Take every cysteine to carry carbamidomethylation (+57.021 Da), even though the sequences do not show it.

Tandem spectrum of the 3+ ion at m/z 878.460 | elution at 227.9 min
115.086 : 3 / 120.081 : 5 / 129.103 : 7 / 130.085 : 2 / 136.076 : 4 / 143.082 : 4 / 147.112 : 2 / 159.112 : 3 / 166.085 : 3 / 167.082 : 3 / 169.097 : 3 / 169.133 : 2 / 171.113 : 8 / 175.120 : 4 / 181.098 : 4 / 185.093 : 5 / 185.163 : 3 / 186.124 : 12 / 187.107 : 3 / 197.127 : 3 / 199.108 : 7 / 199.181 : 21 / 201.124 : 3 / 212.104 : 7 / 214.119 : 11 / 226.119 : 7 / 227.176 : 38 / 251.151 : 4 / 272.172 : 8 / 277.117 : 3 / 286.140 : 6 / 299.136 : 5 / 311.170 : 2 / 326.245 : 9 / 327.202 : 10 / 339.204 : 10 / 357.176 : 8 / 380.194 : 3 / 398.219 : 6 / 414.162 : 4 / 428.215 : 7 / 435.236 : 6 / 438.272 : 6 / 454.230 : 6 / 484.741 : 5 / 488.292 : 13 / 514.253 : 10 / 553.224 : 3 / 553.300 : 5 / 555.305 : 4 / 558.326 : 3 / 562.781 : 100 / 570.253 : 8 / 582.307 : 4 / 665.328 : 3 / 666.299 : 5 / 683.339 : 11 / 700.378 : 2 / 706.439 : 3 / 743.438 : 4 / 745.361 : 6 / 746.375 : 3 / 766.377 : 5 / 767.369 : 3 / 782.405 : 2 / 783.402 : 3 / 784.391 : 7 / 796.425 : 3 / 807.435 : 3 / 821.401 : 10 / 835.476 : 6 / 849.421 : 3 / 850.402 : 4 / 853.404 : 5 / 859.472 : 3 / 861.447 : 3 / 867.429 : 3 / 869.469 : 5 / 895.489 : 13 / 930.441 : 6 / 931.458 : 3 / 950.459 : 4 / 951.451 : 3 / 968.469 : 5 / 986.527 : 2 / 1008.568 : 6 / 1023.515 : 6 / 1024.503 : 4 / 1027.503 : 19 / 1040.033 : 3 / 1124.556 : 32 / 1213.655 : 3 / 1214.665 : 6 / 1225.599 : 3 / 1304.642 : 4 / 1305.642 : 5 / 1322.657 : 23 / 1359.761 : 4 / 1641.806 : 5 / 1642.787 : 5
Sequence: LIVPNSN[Deamidated]GVITTTPTPPGQYFYPR - fairly high / LIVPN[Deamidated]SNGVITTTPTPPGQYFYPR - very low
Chemical formula: C122H185N29O36
Theoretical neutral mass: 2632.3537 Da
Cleavages seen: 15 of 23
From protein: Transcription factor JunB (JUNB, P17275)
Residues: 90-113
Organism: Homo sapiens
Fragment annotation (first sequence): 175.120 y1, 272.172 y2, 435.236 y3, 582.307 y4, 745.361 y5, 930.441 y7, 1027.503 y8, 514.253 y8++, 1124.556 y9, 562.781 y9++, 1225.599 y10, 1322.657 y11, 227.176 b2, 326.245 b3, 796.425 b8, 895.489 b9, 1008.568 b10, 1304.642 y11-H2O, 1305.642 y11-NH3, 199.181 a2, 169.133 VP-CO internal, 171.113 TP-CO internal, 181.098 TP-H2O internal, 197.127 VP internal, 199.108 TP internal, 212.104 PN internal, 299.136 PNS internal, 311.170 VPN internal, 380.194 PPGQ internal, 414.162 PNSN[Deamidated] internal, 570.253 PNSN[Deamidated]GV internal, 120.081 immonium F, 136.076 immonium Y

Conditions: Species: Homo sapiens. Experimental condition: material: cell line; strain: PEO1. The proteins were cleaved with trypsin. The fragments were produced by HCD.